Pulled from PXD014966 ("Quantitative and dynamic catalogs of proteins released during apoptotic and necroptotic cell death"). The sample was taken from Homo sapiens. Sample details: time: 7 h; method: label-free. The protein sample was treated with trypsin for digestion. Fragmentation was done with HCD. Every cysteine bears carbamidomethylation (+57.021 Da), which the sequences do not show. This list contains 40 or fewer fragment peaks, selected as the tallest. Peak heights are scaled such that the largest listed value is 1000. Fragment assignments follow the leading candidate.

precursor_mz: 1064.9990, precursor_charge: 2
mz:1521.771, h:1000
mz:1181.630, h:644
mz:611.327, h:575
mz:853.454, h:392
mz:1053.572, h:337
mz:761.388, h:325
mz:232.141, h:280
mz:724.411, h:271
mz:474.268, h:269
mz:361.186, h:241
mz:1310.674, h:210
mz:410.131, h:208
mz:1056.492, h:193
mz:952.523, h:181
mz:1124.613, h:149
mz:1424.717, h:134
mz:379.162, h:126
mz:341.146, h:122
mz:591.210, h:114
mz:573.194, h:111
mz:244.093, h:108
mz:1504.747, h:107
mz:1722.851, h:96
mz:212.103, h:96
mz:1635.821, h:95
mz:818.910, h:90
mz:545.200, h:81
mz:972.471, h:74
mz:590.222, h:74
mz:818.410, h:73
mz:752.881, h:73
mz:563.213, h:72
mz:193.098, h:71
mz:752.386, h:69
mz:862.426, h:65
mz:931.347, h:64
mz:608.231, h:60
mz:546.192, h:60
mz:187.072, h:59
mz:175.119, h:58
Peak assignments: 175.12 y1 +R | 232.14 y2 +G | 361.19 y3 +E | 474.27 y4 +L | 611.33 y5 +H | 724.41 y6 +I | 853.45 y7 +E | 952.52 y8 +V | 1053.57 y9 +T | 1124.61 y10 +A | 1181.63 y11 +G | 1310.67 y12 +E | 1424.72 y13 +N | 1521.77 y14 +P | 761.39 y14++ | 1635.82 y15 +N | 818.41 y15++ | 1722.85 y16 +S | 187.07 b2 +GE | 244.09 b3 +G | 608.23 b6 +YSN | 1504.75 y14-NH3 | 752.39 y14-H2O++ | 752.88 y14-NH3++ | 590.22 b6-H2O | 591.21 b6-NH3 | 931.35 b9-NH3 | 1056.49 prec-NH3++ | 212.10 int NP | 341.15 int PNE | 818.91 y15++ M+1
What it could be:
#1 GEGYSNPNEGATVEIHLEGR - 0.99
Chemical formula: C89H137N27O34; Theoretical neutral mass: 2127.9821 Da; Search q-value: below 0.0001; Protein match: Peptidyl-prolyl cis-trans isomerase FKBP5 (FKBP5, Q13451); Location: 156-175; Taxon: Homo sapiens; Precursor neutral mass: 2127.983 Da